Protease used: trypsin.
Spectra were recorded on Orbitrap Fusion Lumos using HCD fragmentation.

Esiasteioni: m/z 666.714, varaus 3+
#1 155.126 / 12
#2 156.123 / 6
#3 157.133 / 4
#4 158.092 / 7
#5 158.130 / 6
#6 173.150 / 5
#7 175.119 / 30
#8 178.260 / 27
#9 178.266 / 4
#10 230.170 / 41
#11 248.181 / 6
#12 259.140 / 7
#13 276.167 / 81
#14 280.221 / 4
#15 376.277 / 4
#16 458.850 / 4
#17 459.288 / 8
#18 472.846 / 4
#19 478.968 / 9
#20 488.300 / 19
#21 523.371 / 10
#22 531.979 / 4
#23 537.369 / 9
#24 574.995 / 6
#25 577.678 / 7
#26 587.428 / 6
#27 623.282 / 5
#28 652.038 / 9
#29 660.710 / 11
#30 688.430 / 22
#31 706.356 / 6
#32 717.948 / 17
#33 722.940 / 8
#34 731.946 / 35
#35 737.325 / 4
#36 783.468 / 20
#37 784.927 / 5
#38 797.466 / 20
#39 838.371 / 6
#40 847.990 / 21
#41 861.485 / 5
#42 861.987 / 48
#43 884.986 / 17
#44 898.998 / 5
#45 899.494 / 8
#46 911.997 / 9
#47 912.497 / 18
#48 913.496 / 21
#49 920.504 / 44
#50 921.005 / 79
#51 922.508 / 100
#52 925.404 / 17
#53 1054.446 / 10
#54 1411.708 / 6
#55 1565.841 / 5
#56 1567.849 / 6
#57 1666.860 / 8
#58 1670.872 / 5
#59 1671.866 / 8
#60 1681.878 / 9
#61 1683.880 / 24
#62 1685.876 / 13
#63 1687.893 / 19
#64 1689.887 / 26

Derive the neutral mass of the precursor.
In daltons, 1997.120, from (m/z − 1.00728) × 3.

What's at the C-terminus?
R, arginine.

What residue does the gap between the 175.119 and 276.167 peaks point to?
The gap amounts to 101.048; the matching residue is threonine (T) at residue mass 101.048.

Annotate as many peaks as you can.
- y1+, 175.119
- y2+, 276.167
- y5+, 623.282
- y6+, 737.325
- y7+, 838.371
- y8+, 925.404
- y9+, 1054.446
- y10+, 1411.708
- y10++, 706.356
- b1+, 587.428
- b2++, 472.846
- b3++, 537.369
- b6++, 688.430
- b7++, 731.946
- b8++, 797.466
- b9++, 861.987
- y1-NH3+, 158.092
- y2-NH3+, 259.140
- b7-H2O++, 722.940
- precursor-H2O+++, 660.710
- cleaved tag, 230.170

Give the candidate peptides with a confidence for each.
(+229.16)-K(+229.16)K(+229.16)ESTNSMETR (99%)

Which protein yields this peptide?
Prefoldin subunit 3 (I79_014862, G3HV83), residues 93 to 103 (other genes whose proteins hold it: 1).

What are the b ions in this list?
b1, b2, b3, b6, b7, b8 and b9.